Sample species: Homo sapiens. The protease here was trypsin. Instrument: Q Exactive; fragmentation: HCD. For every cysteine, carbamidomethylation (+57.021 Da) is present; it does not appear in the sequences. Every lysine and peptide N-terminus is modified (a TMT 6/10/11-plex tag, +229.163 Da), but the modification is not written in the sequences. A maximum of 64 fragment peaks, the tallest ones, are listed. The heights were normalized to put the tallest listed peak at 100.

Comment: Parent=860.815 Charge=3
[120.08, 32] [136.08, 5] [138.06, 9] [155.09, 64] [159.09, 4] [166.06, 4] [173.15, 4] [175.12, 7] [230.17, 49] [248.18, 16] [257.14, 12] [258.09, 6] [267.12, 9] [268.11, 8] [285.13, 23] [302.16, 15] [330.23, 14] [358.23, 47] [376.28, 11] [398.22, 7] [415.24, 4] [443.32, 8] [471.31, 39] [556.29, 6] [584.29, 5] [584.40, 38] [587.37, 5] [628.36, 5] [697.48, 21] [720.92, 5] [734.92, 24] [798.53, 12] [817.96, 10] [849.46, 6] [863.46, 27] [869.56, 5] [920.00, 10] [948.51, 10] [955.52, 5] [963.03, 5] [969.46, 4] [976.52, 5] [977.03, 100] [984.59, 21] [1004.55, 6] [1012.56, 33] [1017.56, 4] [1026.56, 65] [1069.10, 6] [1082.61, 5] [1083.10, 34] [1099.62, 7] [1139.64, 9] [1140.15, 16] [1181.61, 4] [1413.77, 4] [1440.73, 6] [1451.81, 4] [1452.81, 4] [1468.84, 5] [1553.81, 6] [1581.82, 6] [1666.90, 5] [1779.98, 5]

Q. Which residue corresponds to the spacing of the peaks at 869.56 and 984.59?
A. The residue matching the gap of 115.03 is aspartate (D), residue mass 115.03.

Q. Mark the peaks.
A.
120.08  F immonium
230.17  intact tag
258.09  internal PC
285.13  y2-H2O
330.23  a1
358.23  b1
398.22  y3-H2O
443.32  a2
471.31  b2
584.29  internal PCIGGV
584.40  b3
628.36  b9(2+)
697.48  b4
734.92  b11(2+)
798.53  b5
863.46  b13(2+)
869.56  b6
920.00  b14(2+)
948.51  b15(2+)
977.03  b16(2+)
984.59  b7
1017.56  b17-H2O(2+)
1026.56  b17(2+)
1083.10  b18(2+)
1099.62  b8
1139.64  b19(2+)
1140.15  b19(2+)+i
1451.81  b11-NH3
1452.81  b11-NH3+i
1468.84  b11

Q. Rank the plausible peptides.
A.
#1 QLLLTADDRVNPCIGGVILFH, 90%

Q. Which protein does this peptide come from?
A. Fructose-bisphosphate aldolase A (ALDOA, P04075), residues 61 to 81.

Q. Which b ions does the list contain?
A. b1, b2, b3, b4, b5, b6, b7, b8, b9, b11, b13, b14, b15, b16, b17, b18 and b19.

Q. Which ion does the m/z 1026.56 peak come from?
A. Peak m/z 1026.56 -> b17(2+): the first 17 residues (QLLLTADDRVNPCIGGV), charge 2+.